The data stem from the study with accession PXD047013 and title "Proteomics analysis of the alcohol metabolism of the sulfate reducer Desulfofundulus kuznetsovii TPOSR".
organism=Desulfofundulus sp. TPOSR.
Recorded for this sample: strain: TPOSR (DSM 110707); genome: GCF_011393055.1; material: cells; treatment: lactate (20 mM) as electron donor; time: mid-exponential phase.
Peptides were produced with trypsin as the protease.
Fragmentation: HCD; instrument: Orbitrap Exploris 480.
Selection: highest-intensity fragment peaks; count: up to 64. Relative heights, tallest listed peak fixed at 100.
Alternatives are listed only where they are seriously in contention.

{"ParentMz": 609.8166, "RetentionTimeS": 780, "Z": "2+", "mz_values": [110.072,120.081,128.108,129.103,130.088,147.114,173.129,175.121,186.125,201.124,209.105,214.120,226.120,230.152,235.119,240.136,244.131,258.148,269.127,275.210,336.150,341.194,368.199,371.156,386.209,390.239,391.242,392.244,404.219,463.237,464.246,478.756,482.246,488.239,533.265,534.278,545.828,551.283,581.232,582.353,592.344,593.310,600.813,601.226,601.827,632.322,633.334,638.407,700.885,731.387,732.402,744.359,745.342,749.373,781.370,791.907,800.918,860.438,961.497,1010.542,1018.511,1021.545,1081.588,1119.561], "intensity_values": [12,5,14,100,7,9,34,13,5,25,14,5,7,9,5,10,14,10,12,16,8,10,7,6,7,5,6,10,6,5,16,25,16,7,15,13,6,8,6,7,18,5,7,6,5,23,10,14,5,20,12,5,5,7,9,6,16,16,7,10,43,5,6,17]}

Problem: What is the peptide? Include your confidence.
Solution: VTGTEVVEEQK
Reliability: confident
Runners-up: none found

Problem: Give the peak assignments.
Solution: y1 (147.114), y3 (404.219), y4 (533.265), y5 (632.322), y6 (731.387), y7 (860.438), y8 (961.497), y9 (1018.511), y10 (1119.561), b2 (201.124), b3 (258.148), b5 (488.239), y1-H2O (129.103), y1-NH3 (130.088), y3-H2O (386.209), y10-H2O(2+) (551.283), b3-H2O (240.136), a2 (173.129), a3 (230.152), precursor-H2O(2+) (600.813)

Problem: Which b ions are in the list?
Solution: b2, b3 and b5.